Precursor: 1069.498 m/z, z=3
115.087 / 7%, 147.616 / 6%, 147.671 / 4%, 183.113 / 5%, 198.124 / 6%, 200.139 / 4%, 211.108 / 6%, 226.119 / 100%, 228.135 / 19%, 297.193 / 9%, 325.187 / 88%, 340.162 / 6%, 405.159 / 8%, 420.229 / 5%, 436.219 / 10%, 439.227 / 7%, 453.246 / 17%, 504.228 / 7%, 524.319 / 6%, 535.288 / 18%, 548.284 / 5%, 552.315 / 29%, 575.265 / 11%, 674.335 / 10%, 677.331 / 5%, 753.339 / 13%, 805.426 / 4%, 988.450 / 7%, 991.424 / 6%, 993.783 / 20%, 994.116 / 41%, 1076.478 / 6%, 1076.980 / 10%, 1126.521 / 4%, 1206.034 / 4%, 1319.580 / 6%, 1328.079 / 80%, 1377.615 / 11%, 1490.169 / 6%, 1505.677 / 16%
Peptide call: LNPQVPFC[+57.0215]VAVTC[+57.0215]SQPC[+57.0215]NAEEKEQC[+57.0215]LK
Estimated probability: 90%
Modifications: carbamidomethylation on C8, carbamidomethylation on C13, carbamidomethylation on C17 and carbamidomethylation on C25
Formula: C134H216N38O45S4
Matched intensity: 95%
Cleavages seen: 12 of 26
Source protein: Mucin-13 (Muc13, P19467)
Residues: 417-443
Taxon: Mus musculus
Peak assignments: internal PQ-CO 198.124; a2 200.139; b2-NH3 211.108; internal PQ 226.119; b2 228.135; a3 297.193; b3 325.187; internal NPQ 340.162; internal PFC[+57.0215] 405.159; y3 420.229; b4-NH3 436.219; internal NPQV 439.227; b4 453.246; internal VPFC[+57.0215] 504.228; a5 524.319; b5-NH3 535.288; y4 548.284; b5 552.315; internal PFC[+57.0215]VA 575.265; internal PFC[+57.0215]VAV 674.335; y5 677.331; y12 2+ 753.339; y6 805.426; y16 2+ 991.424; y25 3+ 993.783; y25 3+ iso1 994.116; y18 2+ 1076.478; y18 2+ iso1 1076.980; y20 2+ 1206.034; y22-NH3 2+ 1319.580; y22 2+ 1328.079; y23 2+ 1377.615; y25 2+ 1490.169; y12 1505.677

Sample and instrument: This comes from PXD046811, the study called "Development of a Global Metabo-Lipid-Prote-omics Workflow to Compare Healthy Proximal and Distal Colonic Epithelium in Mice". The sample comes from Mus musculus. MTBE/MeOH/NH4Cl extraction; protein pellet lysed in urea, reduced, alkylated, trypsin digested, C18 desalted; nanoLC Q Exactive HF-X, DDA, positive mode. Conditions of this sample: genotype: wild type; health: healthy. Protein digestion was performed with trypsin. Instrument: Q Exactive HF-X; fragmentation: HCD.